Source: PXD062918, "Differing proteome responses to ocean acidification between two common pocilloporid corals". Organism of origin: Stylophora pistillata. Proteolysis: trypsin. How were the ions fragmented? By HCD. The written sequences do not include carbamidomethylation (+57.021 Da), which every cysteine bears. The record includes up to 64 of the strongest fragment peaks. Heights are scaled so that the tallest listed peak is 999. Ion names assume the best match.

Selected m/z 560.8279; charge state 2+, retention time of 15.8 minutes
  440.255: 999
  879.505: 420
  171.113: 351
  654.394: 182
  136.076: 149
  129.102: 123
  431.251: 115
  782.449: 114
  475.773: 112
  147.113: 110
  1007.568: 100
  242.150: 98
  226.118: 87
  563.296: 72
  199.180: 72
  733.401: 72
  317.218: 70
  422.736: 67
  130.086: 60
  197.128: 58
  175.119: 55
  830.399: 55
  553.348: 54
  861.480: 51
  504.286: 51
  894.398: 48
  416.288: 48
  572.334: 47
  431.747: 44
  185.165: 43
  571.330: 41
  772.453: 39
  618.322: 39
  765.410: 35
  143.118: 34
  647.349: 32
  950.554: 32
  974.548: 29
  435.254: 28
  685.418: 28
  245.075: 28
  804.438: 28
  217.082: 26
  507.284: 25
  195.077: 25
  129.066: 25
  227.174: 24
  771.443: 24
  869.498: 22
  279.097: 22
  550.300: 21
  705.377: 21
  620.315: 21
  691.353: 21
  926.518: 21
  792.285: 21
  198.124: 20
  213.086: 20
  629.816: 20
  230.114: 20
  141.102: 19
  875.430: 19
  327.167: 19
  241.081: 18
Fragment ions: 147.113 y1 | 317.218 y3 | 416.288 y4 | 553.348 y5 | 654.394 y6 | 782.449 y7 | 879.505 y8 | 440.255 y8++ | 950.554 y9 | 475.773 y9++ | 1007.568 y10 | 504.286 y10++ | 171.113 b2 | 242.150 b3 | 705.377 b7 | 804.438 b8 | 974.548 b10 | 129.102 y1-H2O | 130.086 y1-NH3 | 431.251 y8-H2O++ | 431.747 y8-NH3++ | 550.300 b6-H2O | 143.118 a2 | 129.066 int. GA | 198.124 int. PQ-CO | 226.118 int. PQ | 230.114 int. QT | 327.167 int. PQT | 563.296 int. PQTHV | 620.315 int. PQTHVG
Peptide candidates:
* LGAPQTHVGLK | 99%
PTMs: none
Monoisotopic mass: 1119.6400 Da
Explained intensity: 73%
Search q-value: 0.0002
Observed mass: 1119.641 Da
Residues the ladder does not order: G9-L10